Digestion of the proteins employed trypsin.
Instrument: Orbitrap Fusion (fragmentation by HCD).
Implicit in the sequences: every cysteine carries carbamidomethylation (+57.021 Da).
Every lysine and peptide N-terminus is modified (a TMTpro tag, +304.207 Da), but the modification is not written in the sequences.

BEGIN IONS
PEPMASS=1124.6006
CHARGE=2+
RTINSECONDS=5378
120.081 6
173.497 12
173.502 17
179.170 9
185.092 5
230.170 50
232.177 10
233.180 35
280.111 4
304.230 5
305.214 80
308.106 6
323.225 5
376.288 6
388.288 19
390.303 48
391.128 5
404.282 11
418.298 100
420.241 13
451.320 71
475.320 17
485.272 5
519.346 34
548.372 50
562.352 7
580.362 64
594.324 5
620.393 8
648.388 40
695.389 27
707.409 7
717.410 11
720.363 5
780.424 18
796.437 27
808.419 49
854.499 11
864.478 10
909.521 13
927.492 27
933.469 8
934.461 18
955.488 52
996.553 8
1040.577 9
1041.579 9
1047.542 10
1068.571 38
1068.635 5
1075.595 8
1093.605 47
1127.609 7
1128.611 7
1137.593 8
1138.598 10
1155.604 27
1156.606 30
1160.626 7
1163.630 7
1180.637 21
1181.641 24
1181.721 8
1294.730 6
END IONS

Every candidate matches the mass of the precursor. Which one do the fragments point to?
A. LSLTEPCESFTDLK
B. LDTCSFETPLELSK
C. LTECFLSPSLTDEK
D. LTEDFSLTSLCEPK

(C)
b and y ions matched to peaks: 2 for A, 2 for B, 15 for C and 6 for D.

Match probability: 99%
Ion assignments: 418.298 -> b1, 305.214 -> tag ion, 451.320 -> y1, 580.362 -> y2, 955.488 -> b5, 808.419 -> b4, 390.303 -> a1, 1093.605 -> y7, 648.388 -> b3, 1068.571 -> b6, 519.346 -> b2, 1156.606 -> b7 M+1, 796.437 -> y4, 1155.604 -> b7, 695.389 -> y3, 927.492 -> a5, 1181.641 -> y8 M+1, 1180.637 -> y8, 780.424 -> a4, 909.521 -> y5, 1138.598 -> b7-H2O M+1, 1041.579 -> a6 M+1, 1040.577 -> a6, 620.393 -> a3, 996.553 -> y6, 1075.595 -> y7-H2O, 1137.593 -> b7-H2O, 562.352 -> y2-H2O, 1128.611 -> a7 M+1, 1127.609 -> a7, 120.081 -> F immonium, 308.106 -> int. CF, 391.128 -> int. TEC, 185.092 -> int. SP, 280.111 -> int. CF-CO